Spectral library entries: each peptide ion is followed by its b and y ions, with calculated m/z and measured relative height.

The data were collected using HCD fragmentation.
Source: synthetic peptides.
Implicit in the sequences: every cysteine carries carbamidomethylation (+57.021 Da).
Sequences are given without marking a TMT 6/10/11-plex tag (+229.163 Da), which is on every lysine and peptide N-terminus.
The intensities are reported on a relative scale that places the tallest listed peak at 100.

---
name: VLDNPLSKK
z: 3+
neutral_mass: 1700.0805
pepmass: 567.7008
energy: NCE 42
peaks:
  557.350: 100  # b3
  329.239: 67  # b1
  671.393: 57  # b4
  515.855: 52  # y5 2+
  572.876: 52  # y6 2+
  376.276: 40  # y1
  686.932: 28  # y8 2+
  442.323: 24  # b2
  820.566: 22  # y3
  630.390: 15  # y7 2+
  410.786: 12  # y3 2+
  1030.703: 12  # y5
  881.529: 8  # b6
  733.534: 7  # y2
  768.445: 6  # b5
  933.650: 5  # y4
  367.270: 4  # y2 2+
  467.328: 4  # y4 2+
  968.561: 4  # b7
  1144.745: 2  # y6
  1259.772: 2  # y7

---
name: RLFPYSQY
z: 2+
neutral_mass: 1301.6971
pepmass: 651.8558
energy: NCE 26
peaks:
  561.319: 100  # b7 2+
  646.424: 33  # b3
  657.288: 30  # y5
  497.290: 18  # b6 2+
  993.572: 17  # b6
  906.540: 14  # b5
  453.774: 10  # b5 2+
  182.081: 8  # y1
  397.172: 7  # y3
  1121.630: 7  # b7
  310.140: 6  # y2
  386.271: 6  # b1
  499.355: 5  # b2
  804.356: 5  # y6
  372.242: 3  # b4 2+

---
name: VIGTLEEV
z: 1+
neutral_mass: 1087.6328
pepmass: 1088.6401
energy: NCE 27
peaks:
  842.518: 100  # b6
  971.561: 99  # b7
  442.323: 86  # b2
  713.476: 78  # b5
  329.239: 70  # b1
  600.392: 65  # b4
  499.344: 31  # b3
  760.409: 20  # y7

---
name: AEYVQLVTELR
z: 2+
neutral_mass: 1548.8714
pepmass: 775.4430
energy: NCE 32
peaks:
  288.203: 100  # y2
  820.440: 58  # b5
  175.119: 53  # y1
  933.524: 51  # b6
  430.250: 48  # b2
  1032.593: 42  # b7
  1120.636: 39  # y9
  1262.683: 39  # b9
  692.382: 35  # b4
  301.207: 32  # b1
  593.313: 32  # b3
  1249.679: 31  # y10
  858.504: 25  # y7
  957.573: 24  # y8
  1133.640: 15  # b8
  1375.767: 15  # b10
  730.446: 12  # y6
  617.362: 10  # y5
  518.293: 9  # y4
  417.246: 4  # y3